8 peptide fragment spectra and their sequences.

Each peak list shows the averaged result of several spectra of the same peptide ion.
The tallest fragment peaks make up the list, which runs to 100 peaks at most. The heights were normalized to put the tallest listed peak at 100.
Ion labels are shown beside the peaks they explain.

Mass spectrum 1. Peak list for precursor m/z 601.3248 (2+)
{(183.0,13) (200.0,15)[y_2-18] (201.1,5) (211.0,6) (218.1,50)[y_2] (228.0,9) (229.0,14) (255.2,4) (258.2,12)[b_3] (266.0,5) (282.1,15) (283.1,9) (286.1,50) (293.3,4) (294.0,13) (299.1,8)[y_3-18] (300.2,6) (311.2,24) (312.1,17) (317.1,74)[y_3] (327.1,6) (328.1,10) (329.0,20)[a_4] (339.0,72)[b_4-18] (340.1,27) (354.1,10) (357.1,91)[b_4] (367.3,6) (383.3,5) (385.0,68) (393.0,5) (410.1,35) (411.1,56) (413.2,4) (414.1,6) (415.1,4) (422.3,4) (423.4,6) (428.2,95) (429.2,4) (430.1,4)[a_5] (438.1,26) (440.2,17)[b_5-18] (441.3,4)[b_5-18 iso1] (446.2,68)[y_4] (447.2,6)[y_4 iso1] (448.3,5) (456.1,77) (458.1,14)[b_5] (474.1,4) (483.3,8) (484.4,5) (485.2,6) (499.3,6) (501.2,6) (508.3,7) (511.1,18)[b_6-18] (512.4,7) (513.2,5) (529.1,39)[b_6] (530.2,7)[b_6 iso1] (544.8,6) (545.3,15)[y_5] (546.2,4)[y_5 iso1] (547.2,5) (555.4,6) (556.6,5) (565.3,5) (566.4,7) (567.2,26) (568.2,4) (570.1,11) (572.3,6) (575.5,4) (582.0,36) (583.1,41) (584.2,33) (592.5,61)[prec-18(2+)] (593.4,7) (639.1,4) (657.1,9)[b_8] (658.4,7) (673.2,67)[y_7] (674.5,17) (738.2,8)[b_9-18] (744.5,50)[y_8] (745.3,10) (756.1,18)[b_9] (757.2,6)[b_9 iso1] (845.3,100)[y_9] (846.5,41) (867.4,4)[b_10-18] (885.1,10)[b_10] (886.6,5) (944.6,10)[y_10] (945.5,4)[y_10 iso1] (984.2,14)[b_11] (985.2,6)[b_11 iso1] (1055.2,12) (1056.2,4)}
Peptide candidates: {"ADAVTAAGVEVAK": 0.99}
Matched intensity: 47%; Protein: Large ribosomal subunit protein bL9 (rplI, P0A7R1)

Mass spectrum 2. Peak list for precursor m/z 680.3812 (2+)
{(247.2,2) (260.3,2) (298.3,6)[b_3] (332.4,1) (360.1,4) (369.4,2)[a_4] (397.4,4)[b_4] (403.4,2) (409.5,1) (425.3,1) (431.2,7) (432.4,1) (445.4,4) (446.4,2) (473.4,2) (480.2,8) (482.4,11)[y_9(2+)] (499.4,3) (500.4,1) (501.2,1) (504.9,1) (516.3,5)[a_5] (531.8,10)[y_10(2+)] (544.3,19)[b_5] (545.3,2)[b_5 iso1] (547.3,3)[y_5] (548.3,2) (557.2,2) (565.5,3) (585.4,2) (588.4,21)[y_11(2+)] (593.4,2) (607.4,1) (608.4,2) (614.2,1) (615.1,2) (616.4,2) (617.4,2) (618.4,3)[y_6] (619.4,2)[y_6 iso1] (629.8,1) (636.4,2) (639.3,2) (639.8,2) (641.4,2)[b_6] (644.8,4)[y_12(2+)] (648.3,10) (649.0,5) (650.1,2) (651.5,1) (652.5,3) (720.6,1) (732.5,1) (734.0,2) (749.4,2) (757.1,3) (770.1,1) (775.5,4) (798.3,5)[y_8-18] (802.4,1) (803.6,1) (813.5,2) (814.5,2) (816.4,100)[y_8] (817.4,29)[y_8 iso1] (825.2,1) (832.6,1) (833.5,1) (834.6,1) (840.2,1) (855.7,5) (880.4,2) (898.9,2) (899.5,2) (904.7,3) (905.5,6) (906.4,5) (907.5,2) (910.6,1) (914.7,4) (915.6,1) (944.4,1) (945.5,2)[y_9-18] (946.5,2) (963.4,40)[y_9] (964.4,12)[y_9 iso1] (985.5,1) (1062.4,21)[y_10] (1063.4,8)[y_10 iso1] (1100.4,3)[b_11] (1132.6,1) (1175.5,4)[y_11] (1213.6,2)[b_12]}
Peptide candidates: {"ALIVM[Oxidation]PTATADIK": 0.99}
Matched intensity: 66%; Protein: L-threonine dehydratase biosynthetic IlvA (ilvA, P04968)

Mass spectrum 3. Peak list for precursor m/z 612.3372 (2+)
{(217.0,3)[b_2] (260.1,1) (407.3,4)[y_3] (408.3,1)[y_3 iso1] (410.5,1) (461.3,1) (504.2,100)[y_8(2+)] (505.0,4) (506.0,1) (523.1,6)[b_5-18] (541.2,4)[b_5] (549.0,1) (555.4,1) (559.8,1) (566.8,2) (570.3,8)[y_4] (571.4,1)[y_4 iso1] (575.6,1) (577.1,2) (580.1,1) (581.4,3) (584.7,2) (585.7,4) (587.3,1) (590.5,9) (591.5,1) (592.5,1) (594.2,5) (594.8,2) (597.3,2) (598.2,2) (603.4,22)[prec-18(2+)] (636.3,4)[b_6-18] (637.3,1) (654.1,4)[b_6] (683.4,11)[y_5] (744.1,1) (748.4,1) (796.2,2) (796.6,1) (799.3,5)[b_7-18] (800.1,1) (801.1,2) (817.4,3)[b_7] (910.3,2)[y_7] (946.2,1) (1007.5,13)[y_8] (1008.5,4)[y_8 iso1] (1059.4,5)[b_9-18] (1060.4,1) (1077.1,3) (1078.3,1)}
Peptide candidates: {"DTPNILYFIK": 0.99}
Matched intensity: 75%; Protein: Glutamine-binding periplasmic protein (glnH, P0AEQ3)

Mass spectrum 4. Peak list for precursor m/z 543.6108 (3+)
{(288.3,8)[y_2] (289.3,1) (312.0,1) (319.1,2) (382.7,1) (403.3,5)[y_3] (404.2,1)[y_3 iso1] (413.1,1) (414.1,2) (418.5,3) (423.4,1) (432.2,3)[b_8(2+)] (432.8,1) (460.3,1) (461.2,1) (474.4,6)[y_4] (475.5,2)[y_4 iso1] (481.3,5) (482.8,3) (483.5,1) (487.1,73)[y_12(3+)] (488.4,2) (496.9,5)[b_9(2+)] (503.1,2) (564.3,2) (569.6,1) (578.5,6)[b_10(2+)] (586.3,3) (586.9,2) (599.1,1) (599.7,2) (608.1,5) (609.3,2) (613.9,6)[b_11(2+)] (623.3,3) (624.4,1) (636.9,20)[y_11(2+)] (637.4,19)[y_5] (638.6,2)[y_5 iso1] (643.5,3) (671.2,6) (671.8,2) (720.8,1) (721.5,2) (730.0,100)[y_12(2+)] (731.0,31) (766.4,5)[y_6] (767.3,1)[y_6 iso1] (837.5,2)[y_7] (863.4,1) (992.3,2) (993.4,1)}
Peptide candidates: {"GIWGQHIAEYADLR": 0.99}
Matched intensity: 72%; Protein: Anaerobic glycerol-3-phosphate dehydrogenase subunit A (glpA, P0A9C0)

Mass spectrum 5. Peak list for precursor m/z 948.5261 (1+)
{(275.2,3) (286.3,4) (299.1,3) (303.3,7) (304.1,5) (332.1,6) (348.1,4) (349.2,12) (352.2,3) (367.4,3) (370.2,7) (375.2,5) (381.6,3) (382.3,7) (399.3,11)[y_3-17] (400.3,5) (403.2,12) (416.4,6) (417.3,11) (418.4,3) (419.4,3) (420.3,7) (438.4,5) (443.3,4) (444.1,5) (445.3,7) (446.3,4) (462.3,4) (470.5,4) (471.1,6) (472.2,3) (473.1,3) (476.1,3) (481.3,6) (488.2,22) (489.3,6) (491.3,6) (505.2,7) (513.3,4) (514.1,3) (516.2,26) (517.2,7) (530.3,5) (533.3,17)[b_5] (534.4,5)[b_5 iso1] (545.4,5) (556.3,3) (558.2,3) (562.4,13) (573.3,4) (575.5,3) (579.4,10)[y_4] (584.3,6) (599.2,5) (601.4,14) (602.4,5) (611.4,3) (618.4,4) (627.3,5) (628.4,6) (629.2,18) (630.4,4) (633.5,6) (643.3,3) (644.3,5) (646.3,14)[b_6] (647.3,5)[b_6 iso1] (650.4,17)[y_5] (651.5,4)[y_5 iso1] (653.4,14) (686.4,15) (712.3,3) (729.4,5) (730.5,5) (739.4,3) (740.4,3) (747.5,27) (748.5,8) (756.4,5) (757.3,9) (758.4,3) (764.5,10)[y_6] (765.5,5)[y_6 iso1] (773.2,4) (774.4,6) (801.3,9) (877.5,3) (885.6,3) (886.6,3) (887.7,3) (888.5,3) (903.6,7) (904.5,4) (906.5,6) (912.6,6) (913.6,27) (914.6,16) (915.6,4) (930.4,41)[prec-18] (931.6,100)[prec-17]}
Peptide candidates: {"ALNAYLQR": 0.99}
Matched intensity: 29%; Protein: Threonine--tRNA ligase (thrS, P0A8M3)

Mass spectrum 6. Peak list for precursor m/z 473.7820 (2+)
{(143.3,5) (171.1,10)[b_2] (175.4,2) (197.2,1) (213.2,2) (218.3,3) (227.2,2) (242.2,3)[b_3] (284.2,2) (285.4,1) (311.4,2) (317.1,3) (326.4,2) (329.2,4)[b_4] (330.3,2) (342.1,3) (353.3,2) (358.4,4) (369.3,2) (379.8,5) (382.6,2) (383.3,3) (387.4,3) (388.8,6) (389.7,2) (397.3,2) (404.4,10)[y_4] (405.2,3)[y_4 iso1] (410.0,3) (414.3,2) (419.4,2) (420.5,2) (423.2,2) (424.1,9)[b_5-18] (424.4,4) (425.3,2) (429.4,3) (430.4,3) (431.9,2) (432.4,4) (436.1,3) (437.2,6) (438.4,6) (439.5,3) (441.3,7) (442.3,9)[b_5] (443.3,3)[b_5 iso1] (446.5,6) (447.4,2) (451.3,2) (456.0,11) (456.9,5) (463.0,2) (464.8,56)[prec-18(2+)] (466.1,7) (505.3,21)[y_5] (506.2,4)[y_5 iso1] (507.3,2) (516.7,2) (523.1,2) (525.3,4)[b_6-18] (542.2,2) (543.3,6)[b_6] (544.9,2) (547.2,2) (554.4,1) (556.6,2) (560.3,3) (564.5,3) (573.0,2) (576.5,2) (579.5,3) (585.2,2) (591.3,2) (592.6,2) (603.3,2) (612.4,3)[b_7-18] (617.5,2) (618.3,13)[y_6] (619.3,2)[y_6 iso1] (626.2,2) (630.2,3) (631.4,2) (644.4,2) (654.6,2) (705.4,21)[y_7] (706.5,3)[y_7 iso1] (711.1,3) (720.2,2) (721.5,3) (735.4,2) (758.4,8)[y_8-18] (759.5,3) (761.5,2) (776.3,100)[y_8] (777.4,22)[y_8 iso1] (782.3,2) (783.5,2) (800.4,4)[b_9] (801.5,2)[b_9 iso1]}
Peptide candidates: {"AVASLTSVAK": 0.99}
Matched intensity: 60%

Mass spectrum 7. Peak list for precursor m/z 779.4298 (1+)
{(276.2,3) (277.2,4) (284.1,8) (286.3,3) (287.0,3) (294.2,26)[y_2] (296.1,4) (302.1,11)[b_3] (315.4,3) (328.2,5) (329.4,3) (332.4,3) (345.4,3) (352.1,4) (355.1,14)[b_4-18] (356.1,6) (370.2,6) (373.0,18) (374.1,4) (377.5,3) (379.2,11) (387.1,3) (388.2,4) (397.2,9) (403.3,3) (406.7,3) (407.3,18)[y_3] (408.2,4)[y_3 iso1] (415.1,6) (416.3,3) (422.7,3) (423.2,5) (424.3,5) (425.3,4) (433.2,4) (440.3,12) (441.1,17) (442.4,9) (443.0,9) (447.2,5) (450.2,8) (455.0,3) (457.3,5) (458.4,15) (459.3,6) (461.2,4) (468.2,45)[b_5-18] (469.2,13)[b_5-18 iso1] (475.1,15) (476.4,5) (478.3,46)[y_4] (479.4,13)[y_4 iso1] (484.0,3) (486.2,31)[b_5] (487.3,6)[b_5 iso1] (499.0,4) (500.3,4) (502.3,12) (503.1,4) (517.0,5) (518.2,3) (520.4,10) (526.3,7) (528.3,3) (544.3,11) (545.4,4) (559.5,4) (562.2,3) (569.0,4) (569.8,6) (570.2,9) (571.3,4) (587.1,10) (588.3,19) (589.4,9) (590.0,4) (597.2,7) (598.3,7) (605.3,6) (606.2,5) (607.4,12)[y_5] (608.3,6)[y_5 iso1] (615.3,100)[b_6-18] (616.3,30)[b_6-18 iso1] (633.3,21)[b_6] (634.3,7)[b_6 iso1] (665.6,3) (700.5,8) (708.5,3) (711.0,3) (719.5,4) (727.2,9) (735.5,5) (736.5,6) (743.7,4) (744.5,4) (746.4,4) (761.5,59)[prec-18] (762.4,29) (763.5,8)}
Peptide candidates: {"ATEALFK": 0.99}
Matched intensity: 47%; Protein: Acyl-CoA thioester hydrolase YciA (yciA, P0A8Z0)

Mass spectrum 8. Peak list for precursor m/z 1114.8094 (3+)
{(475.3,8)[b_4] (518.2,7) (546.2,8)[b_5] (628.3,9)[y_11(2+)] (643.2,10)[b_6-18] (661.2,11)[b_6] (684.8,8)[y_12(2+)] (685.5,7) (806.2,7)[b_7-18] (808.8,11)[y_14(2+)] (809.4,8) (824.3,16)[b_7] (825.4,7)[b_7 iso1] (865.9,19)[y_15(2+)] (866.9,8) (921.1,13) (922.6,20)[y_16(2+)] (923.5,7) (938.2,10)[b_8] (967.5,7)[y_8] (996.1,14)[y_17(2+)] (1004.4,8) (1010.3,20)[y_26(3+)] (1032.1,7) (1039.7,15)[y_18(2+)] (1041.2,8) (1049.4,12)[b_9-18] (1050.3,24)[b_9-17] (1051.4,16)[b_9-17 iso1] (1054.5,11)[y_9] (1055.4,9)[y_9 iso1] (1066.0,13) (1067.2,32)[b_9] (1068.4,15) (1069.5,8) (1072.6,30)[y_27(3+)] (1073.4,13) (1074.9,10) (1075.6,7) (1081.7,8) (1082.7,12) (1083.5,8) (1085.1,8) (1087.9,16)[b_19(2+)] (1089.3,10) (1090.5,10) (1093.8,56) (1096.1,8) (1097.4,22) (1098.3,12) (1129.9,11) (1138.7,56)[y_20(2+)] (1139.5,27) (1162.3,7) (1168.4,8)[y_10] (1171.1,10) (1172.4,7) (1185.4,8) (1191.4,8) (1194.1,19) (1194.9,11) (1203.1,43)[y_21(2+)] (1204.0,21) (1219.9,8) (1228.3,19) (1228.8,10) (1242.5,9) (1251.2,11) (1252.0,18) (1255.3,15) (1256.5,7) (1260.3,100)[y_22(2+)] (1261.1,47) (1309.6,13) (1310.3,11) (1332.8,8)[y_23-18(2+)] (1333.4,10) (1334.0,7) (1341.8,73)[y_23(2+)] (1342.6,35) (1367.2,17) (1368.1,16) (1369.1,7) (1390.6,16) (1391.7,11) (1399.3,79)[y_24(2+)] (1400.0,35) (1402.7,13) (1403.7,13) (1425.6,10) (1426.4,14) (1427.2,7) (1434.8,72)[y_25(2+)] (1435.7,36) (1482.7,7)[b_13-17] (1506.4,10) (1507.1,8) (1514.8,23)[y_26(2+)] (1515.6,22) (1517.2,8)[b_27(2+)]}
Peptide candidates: {"AGWC[Carbamidomethyl]ADYNEPTSFLNTM[Oxidation]LSNSSM[Oxidation]NTAHYK": 0.99}
Matched intensity: 49%; Protein: Periplasmic oligopeptide-binding protein OppA (oppA, P23843)

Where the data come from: The sample comes from Escherichia coli. Tandem mass spectra were obtained by CID. Expect fragment mass errors of up to 0.5 m/z.